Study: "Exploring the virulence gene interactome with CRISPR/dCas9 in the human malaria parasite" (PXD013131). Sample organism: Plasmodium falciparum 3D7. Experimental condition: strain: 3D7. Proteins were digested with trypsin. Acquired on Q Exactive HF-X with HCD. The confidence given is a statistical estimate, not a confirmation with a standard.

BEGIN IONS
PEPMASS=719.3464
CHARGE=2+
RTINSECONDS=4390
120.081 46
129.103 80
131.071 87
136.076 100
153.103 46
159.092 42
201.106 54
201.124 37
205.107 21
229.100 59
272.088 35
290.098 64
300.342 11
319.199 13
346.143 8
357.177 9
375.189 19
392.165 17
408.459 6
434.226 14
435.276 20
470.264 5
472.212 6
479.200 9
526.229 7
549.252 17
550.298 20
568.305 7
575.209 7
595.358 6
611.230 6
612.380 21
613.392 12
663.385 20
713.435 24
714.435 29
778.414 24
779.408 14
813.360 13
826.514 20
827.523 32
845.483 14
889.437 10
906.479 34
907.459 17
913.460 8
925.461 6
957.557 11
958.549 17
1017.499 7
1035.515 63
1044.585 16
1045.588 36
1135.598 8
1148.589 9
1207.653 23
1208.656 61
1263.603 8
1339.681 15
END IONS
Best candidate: SSDIEQDIDFLR (firm)
Modified residues: none; Theoretical neutral mass: 1436.6783 Da; Precursor mass error: -0.1 ppm; Intensity explained: 25%; Cleavages seen: 8 of 11; Stretches of unproven order: F10-R12
Ions assigned: {"immonium F": 120.081, "b3-H2O": 272.088, "b3": 290.098, "internal QDI": 357.177, "y3": 435.276, "y4": 550.298, "y5": 663.385, "y6": 778.414, "y7-NH3": 889.437, "y7": 906.479, "y8-H2O": 1017.499, "y8": 1035.515, "y9": 1148.589, "y10": 1263.603}